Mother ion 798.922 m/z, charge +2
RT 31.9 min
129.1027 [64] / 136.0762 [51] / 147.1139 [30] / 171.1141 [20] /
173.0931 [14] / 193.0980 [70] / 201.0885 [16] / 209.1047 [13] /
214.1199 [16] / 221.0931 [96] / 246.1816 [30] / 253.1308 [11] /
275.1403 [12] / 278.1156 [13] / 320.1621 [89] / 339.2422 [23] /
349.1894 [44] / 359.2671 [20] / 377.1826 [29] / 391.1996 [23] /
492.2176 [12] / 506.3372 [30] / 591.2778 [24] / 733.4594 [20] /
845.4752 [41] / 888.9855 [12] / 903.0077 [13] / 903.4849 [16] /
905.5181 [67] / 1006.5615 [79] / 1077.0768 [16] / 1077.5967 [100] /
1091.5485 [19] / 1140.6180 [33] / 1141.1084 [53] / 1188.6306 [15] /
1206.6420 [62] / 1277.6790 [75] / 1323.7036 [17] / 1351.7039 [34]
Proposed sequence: GYVAEATGDNIFIVK (confident)
Molecular formula: C73H113N17O23; Termini: one end was not made by the enzyme; Stretches of unproven order: G1-Y2, G8-D9, N10-I11
Identified fragments:
129.1027 [64] = y1-H2O / 136.0762 [51] = imm(Y) / 147.1139 [30] = y1 / 171.1141 [20] = VA internal /
173.0931 [14] = AT internal / 193.0980 [70] = a2 / 201.0885 [16] = AE internal / 209.1047 [13] = ? /
214.1199 [16] = ? / 221.0931 [96] = b2 / 246.1816 [30] = y2 / 253.1308 [11] = ? /
275.1403 [12] = ? / 278.1156 [13] = ? / 320.1621 [89] = b3 / 339.2422 [23] = ? /
349.1894 [44] = ? / 359.2671 [20] = y3 / 377.1826 [29] = ? / 391.1996 [23] = b4 /
492.2176 [12] = ? / 506.3372 [30] = y4 / 591.2778 [24] = b6 / 733.4594 [20] = y6 /
845.4752 [41] = ? / 888.9855 [12] = ? / 903.0077 [13] = ? / 903.4849 [16] = ? /
905.5181 [67] = y8 / 1006.5615 [79] = y9 / 1077.0768 [16] = ? / 1077.5967 [100] = y10 /
1091.5485 [19] = ? / 1140.6180 [33] = ? / 1141.1084 [53] = ? / 1188.6306 [15] = y11-H2O /
1206.6420 [62] = y11 / 1277.6790 [75] = y12 / 1323.7036 [17] = ? / 1351.7039 [34] = ?

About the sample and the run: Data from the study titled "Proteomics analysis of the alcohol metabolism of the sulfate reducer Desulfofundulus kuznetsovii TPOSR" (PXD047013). Biological source: Desulfofundulus sp. TPOSR. Cell pellets sonicated in Tris-HCl, reduced (DTT), denatured (urea), alkylated (acrylamide), protein aggregation capture on magnetic beads, trypsin digestion, C8 cleanup; nanoLC C18 50 min gradient, Orbitrap Exploris 480 MS/MS, label-free quantification. Experimental condition: strain: TPOSR (DSM 110707); genome: GCF_011393055.1; material: cells; treatment: methanol (20 mM) as electron donor; time: mid-exponential phase. Protease for the digest: trypsin. Fragmentation: HCD; instrument: Orbitrap Exploris 480.